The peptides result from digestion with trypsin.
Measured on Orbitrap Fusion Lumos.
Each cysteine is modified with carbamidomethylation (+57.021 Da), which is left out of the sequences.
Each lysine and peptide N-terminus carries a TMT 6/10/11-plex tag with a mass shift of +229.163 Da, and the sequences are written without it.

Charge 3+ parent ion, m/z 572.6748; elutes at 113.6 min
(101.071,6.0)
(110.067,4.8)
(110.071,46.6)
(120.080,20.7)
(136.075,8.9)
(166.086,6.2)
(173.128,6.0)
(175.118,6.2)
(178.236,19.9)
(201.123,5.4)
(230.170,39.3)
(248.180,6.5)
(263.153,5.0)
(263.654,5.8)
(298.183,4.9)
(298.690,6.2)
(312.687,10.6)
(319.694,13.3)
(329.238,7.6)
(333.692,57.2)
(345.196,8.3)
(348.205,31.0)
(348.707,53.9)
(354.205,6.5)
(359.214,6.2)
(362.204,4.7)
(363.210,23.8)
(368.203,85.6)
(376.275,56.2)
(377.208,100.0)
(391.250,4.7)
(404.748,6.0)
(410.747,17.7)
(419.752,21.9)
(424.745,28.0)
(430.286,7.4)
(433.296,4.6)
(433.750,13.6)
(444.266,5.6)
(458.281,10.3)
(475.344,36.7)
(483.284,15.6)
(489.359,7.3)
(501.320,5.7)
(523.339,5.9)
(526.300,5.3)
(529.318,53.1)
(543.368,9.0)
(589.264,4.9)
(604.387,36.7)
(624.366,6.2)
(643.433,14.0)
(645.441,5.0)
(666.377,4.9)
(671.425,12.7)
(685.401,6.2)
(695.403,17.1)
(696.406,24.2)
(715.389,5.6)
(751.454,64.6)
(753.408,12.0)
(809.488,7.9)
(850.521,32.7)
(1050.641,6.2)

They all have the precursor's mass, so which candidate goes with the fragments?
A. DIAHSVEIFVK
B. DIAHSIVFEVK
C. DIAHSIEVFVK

B

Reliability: secure
Marked peaks:
110.071: immonium H
120.080: immonium F
173.128: int SI-CO
201.123: int SI
230.170: whole tag
333.692: b4++
345.196: b1
368.203: b5-H2O++
376.275: y1
377.208: b5++
424.745: b6-H2O++
430.286: a2
433.750: b6++
458.281: b2
475.344: y2
483.284: b7++
501.320: a3
529.318: b3
604.387: y3
666.377: b4
751.454: y4
753.408: b5
850.521: y5
1050.641: y7